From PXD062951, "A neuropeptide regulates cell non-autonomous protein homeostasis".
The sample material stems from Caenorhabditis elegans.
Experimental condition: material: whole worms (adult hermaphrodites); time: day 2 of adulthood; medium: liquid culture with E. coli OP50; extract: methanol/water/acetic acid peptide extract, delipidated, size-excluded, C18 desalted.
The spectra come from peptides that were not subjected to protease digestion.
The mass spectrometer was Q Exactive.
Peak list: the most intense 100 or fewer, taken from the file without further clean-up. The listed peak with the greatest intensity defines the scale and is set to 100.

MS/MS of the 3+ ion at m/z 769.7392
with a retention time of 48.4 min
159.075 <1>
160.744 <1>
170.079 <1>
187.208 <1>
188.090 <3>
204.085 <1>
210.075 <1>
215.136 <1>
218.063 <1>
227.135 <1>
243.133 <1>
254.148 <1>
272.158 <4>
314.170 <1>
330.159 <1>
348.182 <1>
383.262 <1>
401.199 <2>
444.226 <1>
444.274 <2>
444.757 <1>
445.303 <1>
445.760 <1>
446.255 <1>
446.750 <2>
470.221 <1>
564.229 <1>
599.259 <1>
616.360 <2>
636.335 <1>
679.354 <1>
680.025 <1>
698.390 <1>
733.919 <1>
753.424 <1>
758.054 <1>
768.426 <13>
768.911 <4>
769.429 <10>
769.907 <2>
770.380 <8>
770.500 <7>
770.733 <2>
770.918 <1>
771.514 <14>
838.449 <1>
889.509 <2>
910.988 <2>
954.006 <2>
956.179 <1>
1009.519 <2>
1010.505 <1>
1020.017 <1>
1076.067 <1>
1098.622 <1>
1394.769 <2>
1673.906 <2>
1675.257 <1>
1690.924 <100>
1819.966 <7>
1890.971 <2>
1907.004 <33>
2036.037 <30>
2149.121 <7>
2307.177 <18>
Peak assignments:
- 616.360: y(10)^2
- 1394.769: y(11) +Y
- 1690.924: y(14) +PQA
- 1819.966: y(15) +E
- 1907.004: y(16) +S
- 954.006: y(16)^2
- 2036.037: y(17) +E
- 679.354: y(17)^3
- 2149.121: y(18) +I
- 159.075: b(2) +SA
- 272.158: b(3) +I
- 401.199: b(4) +E
- 243.133: y(2)-NH3
- 1673.906: y(14)-NH3
- 1009.519: y(17)-H2O^2
- 254.148: b(3)-H2O
- 470.221: b(5)-H2O
- 599.259: b(6)-H2O
- 2307.177: precursor
- 314.170: internal AIE
ID: SAIESEPQAYPKSYRAIRIQ, 90%
Modifications: none | Formula: C102H163N29O32 | Precursor error: -2.7 ppm | Intensity explained: 70% | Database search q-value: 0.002 | Source protein: Neuropeptide-like protein 7 (nlp-7, Q19569) | Organism: Caenorhabditis elegans | Residues the ladder does not order: S1-A2, P7-A9, P11-Q20